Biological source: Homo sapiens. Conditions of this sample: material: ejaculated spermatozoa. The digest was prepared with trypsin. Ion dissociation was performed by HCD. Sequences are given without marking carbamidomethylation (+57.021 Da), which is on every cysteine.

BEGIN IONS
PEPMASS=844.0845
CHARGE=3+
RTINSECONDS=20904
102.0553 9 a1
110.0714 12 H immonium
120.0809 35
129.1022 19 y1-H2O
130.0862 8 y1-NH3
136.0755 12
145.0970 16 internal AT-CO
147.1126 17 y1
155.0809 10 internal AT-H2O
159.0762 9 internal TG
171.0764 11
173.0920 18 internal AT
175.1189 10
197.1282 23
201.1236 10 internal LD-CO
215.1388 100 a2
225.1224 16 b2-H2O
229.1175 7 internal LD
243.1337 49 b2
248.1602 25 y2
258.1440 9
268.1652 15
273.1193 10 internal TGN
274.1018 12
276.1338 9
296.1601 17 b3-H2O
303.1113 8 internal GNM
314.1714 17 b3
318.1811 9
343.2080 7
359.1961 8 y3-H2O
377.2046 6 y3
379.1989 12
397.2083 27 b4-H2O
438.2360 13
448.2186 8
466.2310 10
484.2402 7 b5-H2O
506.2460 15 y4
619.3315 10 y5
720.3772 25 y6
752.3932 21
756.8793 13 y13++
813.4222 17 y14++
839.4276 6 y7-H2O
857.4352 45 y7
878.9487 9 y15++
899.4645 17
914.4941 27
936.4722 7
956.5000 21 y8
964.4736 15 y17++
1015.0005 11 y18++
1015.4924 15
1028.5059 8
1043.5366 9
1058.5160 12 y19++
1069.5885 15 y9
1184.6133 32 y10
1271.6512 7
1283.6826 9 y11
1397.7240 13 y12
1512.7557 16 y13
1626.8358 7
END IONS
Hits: {"ELATSTGNMLDNVDLVHTLEETK": "very high, 99%"}
PTMs: none
Chemical formula: C106H176N28O41S
Calculated mass: 2529.2268 Da
Error: +1.9 ppm
Bonds covered: 20 of 22